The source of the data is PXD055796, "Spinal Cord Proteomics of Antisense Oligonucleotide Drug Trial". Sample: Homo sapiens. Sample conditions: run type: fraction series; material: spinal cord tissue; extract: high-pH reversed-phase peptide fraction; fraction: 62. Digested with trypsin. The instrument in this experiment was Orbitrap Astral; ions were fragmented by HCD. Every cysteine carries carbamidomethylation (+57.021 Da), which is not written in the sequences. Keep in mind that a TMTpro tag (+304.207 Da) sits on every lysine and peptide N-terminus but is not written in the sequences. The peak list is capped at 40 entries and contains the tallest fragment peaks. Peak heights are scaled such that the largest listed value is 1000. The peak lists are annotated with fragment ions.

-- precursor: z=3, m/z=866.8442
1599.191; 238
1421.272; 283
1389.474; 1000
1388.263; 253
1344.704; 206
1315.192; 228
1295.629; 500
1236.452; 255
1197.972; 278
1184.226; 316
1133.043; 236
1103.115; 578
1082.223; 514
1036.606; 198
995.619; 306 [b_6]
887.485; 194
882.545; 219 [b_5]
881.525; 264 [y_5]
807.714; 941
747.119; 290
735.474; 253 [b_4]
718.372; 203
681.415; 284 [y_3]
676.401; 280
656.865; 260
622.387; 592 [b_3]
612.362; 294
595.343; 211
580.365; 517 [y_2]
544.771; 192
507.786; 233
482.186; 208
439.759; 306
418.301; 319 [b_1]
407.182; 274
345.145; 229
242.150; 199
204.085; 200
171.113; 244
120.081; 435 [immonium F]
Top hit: LFGLFLNNVQLGPSLTEK
Confidence in the match: strong
Molecular formula: C109[13C]14H198N24[15N]4O32
Matched intensity: 24%
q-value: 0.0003
Protein: Toll-like receptor 3 (TLR3, O15455)
Location: 223-240
Observed mass: 2597.511 Da
Stretches of unproven order: F2-G3, N7-P13, S14-L15, E17-K18